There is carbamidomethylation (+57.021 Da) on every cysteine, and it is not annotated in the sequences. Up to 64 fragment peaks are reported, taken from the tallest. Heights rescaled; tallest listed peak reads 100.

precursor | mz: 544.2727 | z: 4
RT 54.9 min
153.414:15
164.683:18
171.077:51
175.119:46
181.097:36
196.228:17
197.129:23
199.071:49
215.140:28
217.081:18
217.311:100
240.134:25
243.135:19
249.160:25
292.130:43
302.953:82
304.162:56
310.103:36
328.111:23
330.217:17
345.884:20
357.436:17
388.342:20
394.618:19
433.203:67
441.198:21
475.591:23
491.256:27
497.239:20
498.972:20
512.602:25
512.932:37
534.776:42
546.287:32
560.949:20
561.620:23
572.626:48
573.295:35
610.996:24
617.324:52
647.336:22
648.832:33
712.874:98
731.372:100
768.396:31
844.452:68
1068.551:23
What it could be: {"ESELYQKEVSHLNALEER": "99%"}
Mods: none
Elemental formula: C93H148N26O34
Share of listed intensity explained: 56%
Bond coverage: 13 of 17
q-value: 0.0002
Protein: DNA polymerase delta catalytic subunit (POLD1, P28340)
Location: 1033-1050
Protein's organism: Homo sapiens
Neutral mass: 2173.062 Da
Residues whose order the peaks leave open: E1-S2, E3-L4, Y5-Q6, E8-V9
Fragment matches:
y(1)	175.12
b(2)-H2O	199.07
internal-EL-CO	215.14
b(2)	217.08
internal-EL	243.14
internal-YQ	292.13
y(2)	304.16
b(3)-H2O	328.11
y(3)	433.20
b(4)-H2O	441.20
y(12)+++	475.59
y(8)++	491.26
y(9)++	534.78
y(4)	546.29
y(14)+++	572.63
y(5)	617.32
y(11)++	648.83
y(12)++	712.87
y(6)	731.37
y(13)-NH3++	768.40
y(7)	844.45
y(9)	1068.55

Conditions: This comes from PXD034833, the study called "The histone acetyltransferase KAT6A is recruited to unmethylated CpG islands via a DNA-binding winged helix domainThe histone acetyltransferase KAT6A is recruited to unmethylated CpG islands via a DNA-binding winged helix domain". The specimen is from Homo sapiens. Sample conditions: strain: HEK293; material: cells; extract: FLAG immunoprecipitation. Proteolysis: trypsin. Instrument: Q Exactive HF (fragmentation by HCD).